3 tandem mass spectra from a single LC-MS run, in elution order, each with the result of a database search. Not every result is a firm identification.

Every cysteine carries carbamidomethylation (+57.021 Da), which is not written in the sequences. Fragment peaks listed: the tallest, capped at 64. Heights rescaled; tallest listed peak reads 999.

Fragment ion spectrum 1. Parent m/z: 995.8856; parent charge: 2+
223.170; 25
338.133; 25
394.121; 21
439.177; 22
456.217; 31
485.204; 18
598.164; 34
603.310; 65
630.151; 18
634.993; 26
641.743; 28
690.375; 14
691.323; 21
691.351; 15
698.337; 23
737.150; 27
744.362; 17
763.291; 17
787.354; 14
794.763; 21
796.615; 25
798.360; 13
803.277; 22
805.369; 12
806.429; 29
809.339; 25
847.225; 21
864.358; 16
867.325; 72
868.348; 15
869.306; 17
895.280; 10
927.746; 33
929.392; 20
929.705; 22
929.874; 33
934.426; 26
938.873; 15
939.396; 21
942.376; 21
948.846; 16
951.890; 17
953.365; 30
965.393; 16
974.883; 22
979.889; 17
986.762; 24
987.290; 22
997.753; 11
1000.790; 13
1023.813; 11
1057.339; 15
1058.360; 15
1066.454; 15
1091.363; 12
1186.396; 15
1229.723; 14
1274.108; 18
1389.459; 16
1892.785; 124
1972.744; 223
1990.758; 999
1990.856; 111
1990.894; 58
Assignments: 1990.758 [precursor], 867.325 [y15^2], 603.310 [y5], 456.217 [b4], 934.426 [y8], 338.133 [b3-NH3], 439.177 [b4-NH3], 1057.339 [b9], 1186.396 [b10], 787.354 [y7-H2O], 805.369 [y7]
Best candidate: QEPTSES[Phospho]SMEDSPTTER
Estimated confidence: doubtful
Other contenders: QEPTSESS[Phospho]MEDSPTTER, doubtful; QEPTS[Phospho]ESSMEDSPTTER, doubtful
Positional isomers that this scan does not fully resolve.
Protein match: TATA-binding protein-associated factor 172 (BTAF1, O14981)

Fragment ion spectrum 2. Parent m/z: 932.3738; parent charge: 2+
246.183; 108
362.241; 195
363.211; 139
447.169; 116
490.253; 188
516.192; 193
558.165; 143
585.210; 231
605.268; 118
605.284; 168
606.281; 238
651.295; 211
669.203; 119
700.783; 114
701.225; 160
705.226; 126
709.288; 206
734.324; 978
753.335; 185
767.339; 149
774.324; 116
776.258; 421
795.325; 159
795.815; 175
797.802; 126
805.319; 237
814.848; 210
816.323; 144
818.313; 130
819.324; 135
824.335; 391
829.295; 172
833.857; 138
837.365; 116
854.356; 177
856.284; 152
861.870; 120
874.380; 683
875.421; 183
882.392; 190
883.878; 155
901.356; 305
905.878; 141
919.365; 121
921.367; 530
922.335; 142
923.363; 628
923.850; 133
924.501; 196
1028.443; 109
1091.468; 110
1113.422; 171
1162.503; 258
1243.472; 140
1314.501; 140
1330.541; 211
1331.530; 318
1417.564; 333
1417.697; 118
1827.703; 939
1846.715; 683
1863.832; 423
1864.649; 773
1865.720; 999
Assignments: 734.324 [y6], 923.363 [precursor-H2O^2], 824.335 [y14^2], 1417.564 [y12], 1330.541 [y11], 709.288 [y12^2], 516.192 [b5-H2O], 490.253 [y4], 605.284 [y5], 923.850 [precursor-NH3^2], 818.313 [b8-H3PO4], 919.365 [b9-H3PO4], 447.169 [b4], 700.783 [y12-NH3^2], 246.183 [y2]
Best candidate: ESTESSNT[Phospho]TIEDEDVK
Estimated confidence: tentative
Other contenders: ESTESS[Phospho]NTTIEDEDVK, doubtful; ESTESSNTT[Phospho]IEDEDVK, doubtful
Positional isomers that this scan does not fully resolve.
Protein match: Calcium/calmodulin-dependent protein kinase type II subunit delta (CAMK2D, Q13557)

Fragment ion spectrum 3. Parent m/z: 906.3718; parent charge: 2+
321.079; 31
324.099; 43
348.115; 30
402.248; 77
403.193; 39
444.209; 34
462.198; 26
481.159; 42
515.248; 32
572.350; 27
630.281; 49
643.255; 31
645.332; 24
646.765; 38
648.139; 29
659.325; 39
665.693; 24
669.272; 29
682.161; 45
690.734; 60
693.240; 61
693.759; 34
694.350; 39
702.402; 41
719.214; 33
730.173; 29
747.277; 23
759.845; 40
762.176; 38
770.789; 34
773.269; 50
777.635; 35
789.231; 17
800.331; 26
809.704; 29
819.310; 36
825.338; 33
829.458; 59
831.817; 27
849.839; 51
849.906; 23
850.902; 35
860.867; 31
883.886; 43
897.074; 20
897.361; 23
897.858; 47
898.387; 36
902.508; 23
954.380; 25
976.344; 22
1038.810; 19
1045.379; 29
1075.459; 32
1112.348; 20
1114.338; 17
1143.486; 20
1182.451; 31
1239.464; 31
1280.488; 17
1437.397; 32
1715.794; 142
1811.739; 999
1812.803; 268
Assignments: 1811.739 [precursor], 402.248 [y3], 829.458 [y7], 897.858 [precursor-NH3^2], 682.161 [b4], 324.099 [b2], 572.350 [y5], 897.361 [precursor-H2O^2], 1112.348 [b8]
Best candidate: YCDY[Phospho]ETAEQGLLNR
Estimated confidence: fairly confident
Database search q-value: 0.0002
Protein match: Zinc finger protein 711 (ZNF711, Q9Y462)

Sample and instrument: The sample comes from Homo sapiens. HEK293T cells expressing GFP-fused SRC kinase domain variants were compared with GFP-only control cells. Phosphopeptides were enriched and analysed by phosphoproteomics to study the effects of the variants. Experimental condition: strain: HEK293T; material: cell lysate; extract: TiO2 phosphopeptide enrichment. Cleaved with trypsin.